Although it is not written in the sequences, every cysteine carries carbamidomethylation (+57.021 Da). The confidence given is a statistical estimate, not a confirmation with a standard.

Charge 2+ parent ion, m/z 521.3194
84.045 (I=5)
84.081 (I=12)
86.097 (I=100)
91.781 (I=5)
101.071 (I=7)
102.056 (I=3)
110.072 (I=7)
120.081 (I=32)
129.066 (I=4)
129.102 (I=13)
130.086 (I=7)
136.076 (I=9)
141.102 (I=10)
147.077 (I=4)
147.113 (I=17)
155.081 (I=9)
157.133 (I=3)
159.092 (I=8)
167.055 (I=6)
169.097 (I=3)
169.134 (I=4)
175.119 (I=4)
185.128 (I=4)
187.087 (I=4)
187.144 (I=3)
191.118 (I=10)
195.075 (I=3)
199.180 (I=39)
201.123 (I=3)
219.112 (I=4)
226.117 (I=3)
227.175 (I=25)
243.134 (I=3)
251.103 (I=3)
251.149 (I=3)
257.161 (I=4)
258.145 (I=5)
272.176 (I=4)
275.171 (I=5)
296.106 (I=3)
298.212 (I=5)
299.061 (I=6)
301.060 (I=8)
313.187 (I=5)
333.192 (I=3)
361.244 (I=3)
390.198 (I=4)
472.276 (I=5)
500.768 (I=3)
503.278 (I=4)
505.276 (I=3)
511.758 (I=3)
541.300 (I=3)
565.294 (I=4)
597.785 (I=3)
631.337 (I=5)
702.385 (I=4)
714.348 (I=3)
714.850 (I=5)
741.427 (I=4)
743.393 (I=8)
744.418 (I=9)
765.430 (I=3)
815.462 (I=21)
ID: LLALQLDQK
Confidence: almost certain
Other candidates: none close
Molecular formula: C47H84N12O14 | Error: +1.2 ppm | Backbone bonds with an ion: 7 of 8 | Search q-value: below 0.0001 | Organism: Mus musculus | Neutral mass: 1040.624 Da | Residues whose order the peaks leave open: none
Fragment assignments: immonium Q-NH3 (84.05), immonium K-NH3 (84.08), immonium L/I (86.10), immonium Q (101.07), y1-H2O+ (129.10), y1-NH3+ (130.09), y1+ (147.11), internal-LA-CO (157.13), internal-LA (185.13), a2+ (199.18), b2+ (227.18), y2-H2O+ (257.16), y2-NH3+ (258.15), y2+ (275.17), b3+ (298.21), internal-ALQ (313.19), y3+ (390.20), y4+ (503.28), y5+ (631.34), y6+ (744.42), y7+ (815.46)

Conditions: The sample is from Mus musculus. Sample details: material: retina; genotype: Pde6b rd10 homozygous; health: retinitis pigmentosa model; time: postnatal day 38; setting: dark rearing to postnatal day 28, then cyclic light rearing for 9 days; sex: male. Protease: trypsin. Fragmentation by HCD; spectra measured on Q Exactive.